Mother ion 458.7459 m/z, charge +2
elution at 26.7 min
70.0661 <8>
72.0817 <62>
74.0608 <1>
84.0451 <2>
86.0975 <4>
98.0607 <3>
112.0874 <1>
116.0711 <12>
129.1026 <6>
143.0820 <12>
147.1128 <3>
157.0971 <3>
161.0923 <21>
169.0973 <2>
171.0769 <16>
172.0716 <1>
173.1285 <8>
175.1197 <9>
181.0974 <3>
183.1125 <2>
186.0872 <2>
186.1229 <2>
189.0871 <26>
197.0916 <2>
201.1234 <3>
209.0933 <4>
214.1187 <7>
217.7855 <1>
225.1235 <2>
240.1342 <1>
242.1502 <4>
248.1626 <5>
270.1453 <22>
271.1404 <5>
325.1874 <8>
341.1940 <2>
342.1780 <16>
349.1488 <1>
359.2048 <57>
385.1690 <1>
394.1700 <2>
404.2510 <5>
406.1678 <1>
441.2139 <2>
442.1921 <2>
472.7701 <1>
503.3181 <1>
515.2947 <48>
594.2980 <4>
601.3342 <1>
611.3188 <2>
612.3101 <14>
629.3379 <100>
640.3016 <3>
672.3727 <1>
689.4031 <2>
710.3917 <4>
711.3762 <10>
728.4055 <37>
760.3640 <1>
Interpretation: STVNGVPSR (confident)
Modified residues: none | Elemental formula: C37H65N13O14 | Error: -0.2 ppm | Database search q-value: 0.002 | Protein: Histone-lysine N-methyltransferase ASH1L (ASH1L, Q9NR48) | Taxon: Homo sapiens | Precursor neutral mass: 915.477 Da | Residues whose order the peaks leave open: S1-T2, G5-V6, P7-S8
Assigned peaks: 175.1197 (y1 +R); 359.2048 (y3 +PS); 515.2947 (y5 +GV); 629.3379 (y6 +N); 728.4055 (y7 +V); 189.0871 (b2 +ST); 341.1940 (y3-H2O); 342.1780 (y3-NH3); 612.3101 (y6-NH3); 710.3917 (y7-H2O); 711.3762 (y7-NH3); 171.0769 (b2-H2O); 270.1453 (b3-H2O); 385.1690 (b4-NH3); 441.2139 (b5-H2O); 442.1921 (b5-NH3); 161.0923 (a2); 129.1026 (internal-GV-CO); 157.0971 (internal-GV); 172.0716 (internal-NG); 173.1285 (internal-TV-CO); 183.1125 (internal-TV-H2O); 186.1229 (internal-VN-CO); 201.1234 (internal-TV); 214.1187 (internal-VN); 271.1404 (internal-VNG); 70.0661 (immonium P); 72.0817 (immonium V); 74.0608 (immonium T); 112.0874 (immonium R-NH3)

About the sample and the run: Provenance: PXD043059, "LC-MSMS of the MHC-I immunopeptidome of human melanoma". organism=Homo sapiens. Sample details: extract: MHC class I immunoprecipitated peptides. Undigested sample; no protease applied. MS/MS acquired on orbitrap.